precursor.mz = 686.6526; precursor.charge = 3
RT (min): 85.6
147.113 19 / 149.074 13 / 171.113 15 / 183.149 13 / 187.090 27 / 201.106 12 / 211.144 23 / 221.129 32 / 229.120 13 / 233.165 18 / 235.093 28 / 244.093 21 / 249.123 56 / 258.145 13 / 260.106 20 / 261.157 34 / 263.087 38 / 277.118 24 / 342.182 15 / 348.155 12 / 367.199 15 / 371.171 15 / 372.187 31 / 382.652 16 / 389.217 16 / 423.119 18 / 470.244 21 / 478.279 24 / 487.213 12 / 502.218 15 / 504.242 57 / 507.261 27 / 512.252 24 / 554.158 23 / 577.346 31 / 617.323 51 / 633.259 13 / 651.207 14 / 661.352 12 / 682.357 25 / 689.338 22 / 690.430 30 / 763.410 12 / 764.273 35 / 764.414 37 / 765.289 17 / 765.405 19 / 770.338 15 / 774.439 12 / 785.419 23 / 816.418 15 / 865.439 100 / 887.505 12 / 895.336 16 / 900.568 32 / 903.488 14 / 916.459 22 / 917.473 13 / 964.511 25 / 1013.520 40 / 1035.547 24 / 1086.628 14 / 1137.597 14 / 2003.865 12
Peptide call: MMMC(+57.02)PLMQAVTFIDQNK
Conf.: near certain
Modified residues: carbamidomethylation on C4
Observed mass: 2056.936 Da
Order taken from the database: M3-C4, L6-M7, T11-F12
Ions assigned: 147.113 y1 | 235.093 a2 | 261.157 y2 | 263.087 b2 | 342.182 internal PLM | 371.171 internal C(+57.02)PL | 372.187 y3-NH3 | 389.217 y3 | 423.119 internal MMC(+57.02) | 470.244 internal PLMQ | 487.213 y4-NH3 | 502.218 internal MC(+57.02)PL | 504.242 y4 | 554.158 b4 | 617.323 y5 | 651.207 b5 | 865.439 y7 | 895.336 b7 | 964.511 y8 | 1035.547 y9

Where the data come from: Protease for the digest: trypsin. Fragmentation technique: HCD.